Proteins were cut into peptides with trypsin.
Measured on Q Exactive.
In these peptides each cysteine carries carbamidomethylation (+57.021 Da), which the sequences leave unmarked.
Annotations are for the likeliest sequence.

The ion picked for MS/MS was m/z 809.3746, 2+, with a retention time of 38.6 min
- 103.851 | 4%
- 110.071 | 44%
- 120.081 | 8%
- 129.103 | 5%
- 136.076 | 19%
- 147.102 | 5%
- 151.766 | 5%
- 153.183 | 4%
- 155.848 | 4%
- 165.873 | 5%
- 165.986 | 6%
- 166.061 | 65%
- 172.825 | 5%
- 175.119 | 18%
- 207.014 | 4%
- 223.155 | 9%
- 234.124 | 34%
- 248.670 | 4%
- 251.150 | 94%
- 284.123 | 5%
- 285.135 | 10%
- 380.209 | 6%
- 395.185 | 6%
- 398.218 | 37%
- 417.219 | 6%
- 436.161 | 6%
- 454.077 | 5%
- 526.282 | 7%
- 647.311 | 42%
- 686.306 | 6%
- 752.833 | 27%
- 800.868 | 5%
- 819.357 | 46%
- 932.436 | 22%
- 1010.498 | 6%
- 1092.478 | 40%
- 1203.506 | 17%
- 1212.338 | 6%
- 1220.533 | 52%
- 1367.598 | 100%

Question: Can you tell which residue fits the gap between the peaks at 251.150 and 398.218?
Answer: The step is 147.068; phenylalanine (F) has residue mass 147.068 and matches it.

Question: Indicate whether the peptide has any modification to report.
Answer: The answer is no.

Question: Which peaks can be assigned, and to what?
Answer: 110.071 [Imm-H] | 120.081 [Imm-F] | 175.119 [y1+] | 223.155 [a2+] | 251.150 [b2+] | 285.135 [internal HF] | 380.209 [b3-H2O+] | 398.218 [b3+] | 417.219 [y3+] | 436.161 [internal FQC] | 526.282 [b4+] | 647.311 [y5+] | 686.306 [b5+] | 752.833 [y12++] | 800.868 [prec-NH3++] | 819.357 [y7+] | 932.436 [y8+] | 1092.478 [y9+] | 1203.506 [y10-NH3+] | 1220.533 [y10+] | 1367.598 [y11+]

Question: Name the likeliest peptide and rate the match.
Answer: IHFQCIGDTENQR (confidence 0.99)

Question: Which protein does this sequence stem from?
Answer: Signal transduction histidine-protein kinase/phosphatase DegS (degS, A3KLC1), residues 273 to 285.